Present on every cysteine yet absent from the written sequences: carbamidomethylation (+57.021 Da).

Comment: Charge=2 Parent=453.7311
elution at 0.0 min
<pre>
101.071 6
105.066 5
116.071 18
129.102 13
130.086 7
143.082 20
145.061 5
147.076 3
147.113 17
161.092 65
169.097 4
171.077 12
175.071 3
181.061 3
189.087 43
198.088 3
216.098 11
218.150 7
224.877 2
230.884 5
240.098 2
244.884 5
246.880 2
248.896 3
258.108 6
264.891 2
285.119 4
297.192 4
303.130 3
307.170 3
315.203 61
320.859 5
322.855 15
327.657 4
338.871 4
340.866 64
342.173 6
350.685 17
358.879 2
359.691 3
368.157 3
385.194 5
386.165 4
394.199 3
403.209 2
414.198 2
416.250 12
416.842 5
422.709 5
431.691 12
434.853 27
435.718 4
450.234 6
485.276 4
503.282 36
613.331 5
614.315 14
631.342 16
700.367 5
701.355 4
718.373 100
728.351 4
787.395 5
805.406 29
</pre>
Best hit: TSSQSTPAK
Chance of being right: 0.99
Lower-ranked matches: none
Molecular formula: C36H63N11O16; Explained intensity: 68%; Protein match: Denticleless protein homolog (DTL, Q9NZJ0); Residues: 424-432; Protein's organism: Homo sapiens; Observed mass: 905.448 Da; Residues whose order the peaks leave open: none
Fragment ions:
- 101.071: immonium Q
- 129.102: y1-H2O
- 130.086: y1-NH3
- 147.076: internal SS-CO
- 147.113: y1
- 161.092: a2
- 169.097: internal PA
- 171.077: b2-H2O
- 175.071: internal SS
- 189.087: b2
- 198.088: internal SQ-H2O
- 216.098: internal SQ
- 218.150: y2
- 258.108: b3-H2O
- 285.119: internal SSQ-H2O
- 297.192: y3-H2O
- 303.130: internal SSQ
- 307.170: y6-H2O 2+
- 315.203: y3
- 350.685: y7-H2O 2+
- 359.691: y7 2+
- 386.165: b4-H2O
- 394.199: y8-H2O 2+
- 403.209: y8 2+
- 414.198: internal QSTP
- 416.250: y4
- 485.276: y5-H2O
- 503.282: y5
- 613.331: y6-H2O
- 614.315: y6-NH3
- 631.342: y6
- 700.367: y7-H2O
- 718.373: y7
- 787.395: y8-H2O
- 805.406: y8

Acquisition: The biological source of the sample is Homo sapiens. The fragments were produced by HCD.